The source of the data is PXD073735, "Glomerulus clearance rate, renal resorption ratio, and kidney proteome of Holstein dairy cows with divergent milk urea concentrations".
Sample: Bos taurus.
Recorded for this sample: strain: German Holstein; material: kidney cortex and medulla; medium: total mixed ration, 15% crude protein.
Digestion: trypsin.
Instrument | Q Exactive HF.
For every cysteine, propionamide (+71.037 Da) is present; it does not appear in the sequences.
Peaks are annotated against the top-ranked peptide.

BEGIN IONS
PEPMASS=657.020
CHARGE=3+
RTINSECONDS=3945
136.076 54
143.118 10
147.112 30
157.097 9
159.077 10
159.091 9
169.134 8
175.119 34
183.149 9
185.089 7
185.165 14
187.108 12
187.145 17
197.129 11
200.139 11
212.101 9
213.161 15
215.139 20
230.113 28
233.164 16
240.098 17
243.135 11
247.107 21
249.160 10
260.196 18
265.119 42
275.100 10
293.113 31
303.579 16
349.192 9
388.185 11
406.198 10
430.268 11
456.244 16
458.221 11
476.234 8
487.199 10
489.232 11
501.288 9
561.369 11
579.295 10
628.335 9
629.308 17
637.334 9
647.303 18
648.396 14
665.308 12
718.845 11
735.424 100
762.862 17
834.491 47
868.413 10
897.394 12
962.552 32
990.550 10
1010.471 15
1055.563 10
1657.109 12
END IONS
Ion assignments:
y1 +K 147.112
y2 +I 260.196
y3++ +L 187.145
y5 +ST 561.369
y6 +S 648.396
y7 +S 735.424
y8 +V 834.491
y9 +Q 962.552
b2 +EY 293.113
b3 +I 406.198
b6 +TSA 665.308
b2-H2O 275.100
b3-H2O 388.185
b4-H2O 489.232
b6-H2O 647.303
a2 265.119
SA internal 159.077
VS internal 187.108
IT-H2O internal 197.129
TQ-H2O internal 212.101
IT internal 215.139
TQ internal 230.113
imm Y 136.076
Proposed peptides:
1. EYITSALTQQVSSSTLIK (99%)
Molecular formula: C86H145N21O31
Taxon: Bos taurus
Stretches of unproven order: E1-Y2, T4-A6, L7-Q9, S14-T15